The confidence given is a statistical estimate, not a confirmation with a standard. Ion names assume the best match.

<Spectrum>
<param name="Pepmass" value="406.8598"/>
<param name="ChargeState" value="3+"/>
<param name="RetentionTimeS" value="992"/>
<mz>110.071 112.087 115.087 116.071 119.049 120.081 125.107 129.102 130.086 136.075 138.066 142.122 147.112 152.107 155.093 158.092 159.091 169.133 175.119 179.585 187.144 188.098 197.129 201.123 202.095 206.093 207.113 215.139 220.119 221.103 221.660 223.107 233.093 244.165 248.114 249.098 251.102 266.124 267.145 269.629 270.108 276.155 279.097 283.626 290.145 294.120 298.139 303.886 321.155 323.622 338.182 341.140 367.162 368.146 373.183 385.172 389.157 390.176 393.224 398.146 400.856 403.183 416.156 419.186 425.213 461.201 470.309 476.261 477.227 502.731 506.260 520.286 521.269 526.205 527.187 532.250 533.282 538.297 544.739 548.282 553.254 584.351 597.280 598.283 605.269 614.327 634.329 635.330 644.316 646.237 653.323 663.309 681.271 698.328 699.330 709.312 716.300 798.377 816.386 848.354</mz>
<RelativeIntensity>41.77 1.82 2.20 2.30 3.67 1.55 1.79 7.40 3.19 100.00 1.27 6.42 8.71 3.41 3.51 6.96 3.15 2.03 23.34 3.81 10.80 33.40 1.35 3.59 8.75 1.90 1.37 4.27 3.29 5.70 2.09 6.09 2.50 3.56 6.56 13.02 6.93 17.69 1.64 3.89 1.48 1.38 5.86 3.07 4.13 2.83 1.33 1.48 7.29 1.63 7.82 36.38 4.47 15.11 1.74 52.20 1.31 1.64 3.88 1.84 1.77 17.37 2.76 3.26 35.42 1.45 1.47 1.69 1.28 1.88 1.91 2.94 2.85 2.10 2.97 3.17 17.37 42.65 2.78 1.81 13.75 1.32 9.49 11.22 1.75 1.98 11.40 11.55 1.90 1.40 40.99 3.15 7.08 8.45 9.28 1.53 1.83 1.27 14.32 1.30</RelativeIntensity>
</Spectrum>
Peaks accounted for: 175.12 [y_1]; 338.18 [y_2]; 425.21 [y_3]; 538.30 [y_4]; 653.32 [y_5]; 816.39 [y_6]; 477.23 [y_7 2+]; 266.12 [b_2]; 403.18 [b_3]; 202.10 [b_3 2+]; 283.63 [b_4 2+]; 681.27 [b_5]; 341.14 [b_5 2+]; 158.09 [y_1-NH3]; 321.16 [y_2-NH3]; 520.29 [y_4-H2O]; 521.27 [y_4-NH3]; 798.38 [y_6-H2O]; 532.25 [y_8-H2O 2+]; 248.11 [b_2-H2O]; 249.10 [b_2-NH3]; 385.17 [b_3-H2O]; 400.86 [p-H2O 3+]; 201.12 [internal LS]; 223.11 [internal SY-CO]; 233.09 [internal SY-H2O]; 251.10 [internal SY]; 279.10 [internal YD]; 416.16 [internal HYD]; 110.07 [imm(H)]; 112.09 [imm(R-NH3)]; 136.08 [imm(Y)]
Plausible peptides:
#1 HQHYDLSYR, 99%
Elemental formula: C54H75N17O16; Calculated monoisotopic mass: 1217.5578 Da; Matched intensity: 64%; Protein match: Myomesin-1 (MYOM1, P52179); Location: 10-18; Species: Homo sapiens; Measured neutral mass: 1217.558 Da; Peptide ends: one end was not made by the enzyme

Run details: Sample source (organism): Homo sapiens. The sample: material: right atrium biopsy; clinical group: mitral valve regurgitation; fraction: 2. Proteolysis was carried out with trypsin. Data were collected with HCD fragmentation on Q Exactive.